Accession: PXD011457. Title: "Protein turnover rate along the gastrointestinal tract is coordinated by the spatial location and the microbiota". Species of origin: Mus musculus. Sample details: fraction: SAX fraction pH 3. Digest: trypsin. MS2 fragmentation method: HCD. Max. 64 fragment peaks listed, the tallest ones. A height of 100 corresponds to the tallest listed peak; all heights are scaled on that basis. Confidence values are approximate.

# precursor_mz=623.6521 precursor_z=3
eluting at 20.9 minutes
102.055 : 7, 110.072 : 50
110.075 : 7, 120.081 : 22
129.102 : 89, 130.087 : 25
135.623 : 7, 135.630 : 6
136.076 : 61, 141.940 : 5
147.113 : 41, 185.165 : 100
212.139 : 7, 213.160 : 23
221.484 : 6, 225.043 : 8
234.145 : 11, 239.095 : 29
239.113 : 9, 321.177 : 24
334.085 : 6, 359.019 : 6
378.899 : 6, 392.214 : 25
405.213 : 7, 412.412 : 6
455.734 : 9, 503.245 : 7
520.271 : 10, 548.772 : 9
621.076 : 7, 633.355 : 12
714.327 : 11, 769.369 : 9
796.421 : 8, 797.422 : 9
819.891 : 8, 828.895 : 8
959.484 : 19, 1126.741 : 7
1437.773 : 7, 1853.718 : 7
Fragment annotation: 110.072 -> H immonium, 129.102 -> y(1)-H2O, 130.087 -> y(1)-NH3, 136.076 -> Y immonium, 147.113 -> y(1), 185.165 -> a(2), 213.160 -> b(2), 234.145 -> y(2), 239.113 -> TH internal, 321.177 -> y(3), 392.214 -> y(4), 405.213 -> YIQ internal, 455.734 -> b(8)++, 503.245 -> y(5)-NH3, 520.271 -> y(5), 548.772 -> y(9)++, 633.355 -> y(6), 714.327 -> y(12)++, 769.369 -> y(13)-H2O++, 796.421 -> y(7), 819.891 -> y(14)-H2O++, 828.895 -> y(14)++, 959.484 -> y(8)
Proposed peptide: VITKDDTHYYIQASSK (99%)
Modified residues: none; Monoisotopic mass: 1867.9316 Da; Mass error: +1.5 ppm; Intensity explained: 77%; Bonds covered: 11 of 15; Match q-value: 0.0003; Protein match: Pleckstrin-2 (Plek2, Q9WV52); Residues: 324-339